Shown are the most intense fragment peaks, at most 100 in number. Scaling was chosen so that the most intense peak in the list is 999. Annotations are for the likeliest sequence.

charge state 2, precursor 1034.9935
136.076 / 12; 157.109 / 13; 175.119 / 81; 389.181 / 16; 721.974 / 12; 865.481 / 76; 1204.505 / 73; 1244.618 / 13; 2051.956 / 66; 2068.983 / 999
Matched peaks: 175.119 y1; 865.481 y7; 1244.618 y10; 1204.505 b10; 157.109 y1-H2O; 2068.983 p; 136.076 Imm-Y
Peptide: RGYPGYMYTDLATIYER - 60%
Neutral mass: 2067.972 Da

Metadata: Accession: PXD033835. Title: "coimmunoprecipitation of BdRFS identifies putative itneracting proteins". Sample from Brachypodium distachyon. The sample: material: leaf; health: healthy; extract: co-immunoprecipitation eluate, in-gel trypsin digest. Digestion protease: trypsin. Spectrometer: Q Exactive HF. Fragment m/z values are singly charged equivalents where a charge could be assigned, and as recorded otherwise.